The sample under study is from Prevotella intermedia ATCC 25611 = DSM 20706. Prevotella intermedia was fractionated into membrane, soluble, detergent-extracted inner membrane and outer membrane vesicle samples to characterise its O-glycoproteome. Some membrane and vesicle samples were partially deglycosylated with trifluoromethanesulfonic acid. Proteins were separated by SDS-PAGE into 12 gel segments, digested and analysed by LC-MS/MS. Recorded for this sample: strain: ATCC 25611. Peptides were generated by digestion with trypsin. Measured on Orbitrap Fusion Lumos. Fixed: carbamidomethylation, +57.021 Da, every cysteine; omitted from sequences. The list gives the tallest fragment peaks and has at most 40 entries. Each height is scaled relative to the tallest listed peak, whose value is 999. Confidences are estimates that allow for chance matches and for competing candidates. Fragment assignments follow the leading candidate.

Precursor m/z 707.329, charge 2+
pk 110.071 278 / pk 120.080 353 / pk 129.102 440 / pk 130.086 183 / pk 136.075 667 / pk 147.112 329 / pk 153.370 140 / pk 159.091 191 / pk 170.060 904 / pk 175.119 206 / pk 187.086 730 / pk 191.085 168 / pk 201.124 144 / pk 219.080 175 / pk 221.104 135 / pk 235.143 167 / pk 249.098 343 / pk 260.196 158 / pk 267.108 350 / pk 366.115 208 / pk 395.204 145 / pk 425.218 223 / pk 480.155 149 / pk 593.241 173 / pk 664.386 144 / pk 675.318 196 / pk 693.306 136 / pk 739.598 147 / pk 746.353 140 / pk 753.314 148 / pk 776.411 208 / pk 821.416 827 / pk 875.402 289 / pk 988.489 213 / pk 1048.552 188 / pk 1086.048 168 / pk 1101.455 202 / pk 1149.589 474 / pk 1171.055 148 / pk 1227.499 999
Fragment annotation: y1 +K = 147.112, y2 +I = 260.196, y6 = 821.416, y8 +NI = 1048.552, b2 +M[+15.9949]A = 219.080, b3 +M[+15.9949] = 366.115, b4 +N = 480.155, b5 +I = 593.241, y1-H2O = 129.102, y1-NH3 = 130.086, a2 = 191.085, Imm-Y = 136.075, Imm-W = 159.091
Suggested sequence: M[+15.9949]AM[+15.9949]NIPDYWIK 0.99
Calculated mass: 1412.6468 Da; Share of listed intensity explained: 33%; Backbone bonds with an ion: 6 of 10; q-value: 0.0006